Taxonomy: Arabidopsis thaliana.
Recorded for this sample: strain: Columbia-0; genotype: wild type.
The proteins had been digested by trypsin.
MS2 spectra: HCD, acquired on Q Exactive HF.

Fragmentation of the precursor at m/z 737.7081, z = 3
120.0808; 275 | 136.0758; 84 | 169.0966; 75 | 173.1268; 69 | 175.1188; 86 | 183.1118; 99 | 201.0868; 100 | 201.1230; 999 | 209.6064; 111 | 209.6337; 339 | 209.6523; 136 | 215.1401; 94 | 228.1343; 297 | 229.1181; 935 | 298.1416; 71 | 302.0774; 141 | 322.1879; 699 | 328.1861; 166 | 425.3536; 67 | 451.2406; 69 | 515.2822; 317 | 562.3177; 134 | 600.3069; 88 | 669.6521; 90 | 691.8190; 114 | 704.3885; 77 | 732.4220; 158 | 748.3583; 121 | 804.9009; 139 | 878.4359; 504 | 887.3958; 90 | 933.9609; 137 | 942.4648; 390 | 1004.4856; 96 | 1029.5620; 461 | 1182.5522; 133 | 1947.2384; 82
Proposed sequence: DLVQFLIAEGPSKDFNDFR (prob. 0.99)
Modified residues: none | Molecular formula: C101H151N25O31 | Calculated monoisotopic mass: 2210.1008 Da | Precursor error: +0.8 ppm | Backbone bonds with an ion: 9 of 18 | Order not shown by the fragments: D1-L2, A8-E9, G10-D17
Interpreted peaks:
120.0808; 275 "imm F" | 136.0758; 84 "none" | 169.0966; 75 "none" | 173.1268; 69 "none" | 175.1188; 86 "y1+" | 183.1118; 99 "none" | 201.0868; 100 "AE internal" | 201.1230; 999 "a2+" | 209.6064; 111 "none" | 209.6337; 339 "none" | 209.6523; 136 "none" | 215.1401; 94 "none" | 228.1343; 297 "VQ internal" | 229.1181; 935 "b2+" | 298.1416; 71 "none" | 302.0774; 141 "none" | 322.1879; 699 "y2+" | 328.1861; 166 "b3+" | 425.3536; 67 "none" | 451.2406; 69 "none" | 515.2822; 317 "none" | 562.3177; 134 "none" | 600.3069; 88 "none" | 669.6521; 90 "none" | 691.8190; 114 "y12++" | 704.3885; 77 "none" | 732.4220; 158 "none" | 748.3583; 121 "y13++" | 804.9009; 139 "y14++" | 878.4359; 504 "y15++" | 887.3958; 90 "none" | 933.9609; 137 "y16-NH3++" | 942.4648; 390 "y16++" | 1004.4856; 96 "none" | 1029.5620; 461 "b9+" | 1182.5522; 133 "y10+" | 1947.2384; 82 "none"